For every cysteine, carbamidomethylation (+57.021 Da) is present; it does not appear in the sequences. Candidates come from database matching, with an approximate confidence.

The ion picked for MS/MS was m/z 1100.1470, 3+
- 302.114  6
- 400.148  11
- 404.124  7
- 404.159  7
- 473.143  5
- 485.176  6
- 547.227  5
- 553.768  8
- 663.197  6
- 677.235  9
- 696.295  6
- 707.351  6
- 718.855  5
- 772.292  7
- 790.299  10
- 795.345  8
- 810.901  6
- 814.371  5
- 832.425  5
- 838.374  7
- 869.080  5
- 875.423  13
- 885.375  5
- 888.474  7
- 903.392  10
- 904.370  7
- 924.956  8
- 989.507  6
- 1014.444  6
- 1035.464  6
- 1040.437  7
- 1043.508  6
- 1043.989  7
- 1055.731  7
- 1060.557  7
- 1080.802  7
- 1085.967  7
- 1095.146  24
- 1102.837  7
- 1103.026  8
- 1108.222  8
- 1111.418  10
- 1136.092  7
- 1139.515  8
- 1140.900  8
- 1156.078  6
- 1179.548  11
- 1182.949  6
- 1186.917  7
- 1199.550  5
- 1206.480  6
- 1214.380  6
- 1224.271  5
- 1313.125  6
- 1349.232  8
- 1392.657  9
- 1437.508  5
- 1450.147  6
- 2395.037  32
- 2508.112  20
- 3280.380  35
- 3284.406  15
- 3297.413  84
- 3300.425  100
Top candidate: NECSGEILNNCCVMEYHQATGTLSAHFR (prob. 60%)
Fragment annotation: 404.124: b3, 473.143: b4-H2O, 772.292: b7-H2O, 790.299: b7, 885.375: b8-H2O, 888.474: y8, 903.392: b8, 989.507: y9, 1060.557: y10, 1111.418: b18-NH3 2+

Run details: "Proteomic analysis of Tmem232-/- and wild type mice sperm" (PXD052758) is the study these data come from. In terms of species, the sample is from Mus musculus. Protease for the digest: trypsin. For these measurements the instrument was timsTOF Pro. These are deconvoluted peaks, so an ion of higher charge, the precursor included, can appear at its 1+ m/z.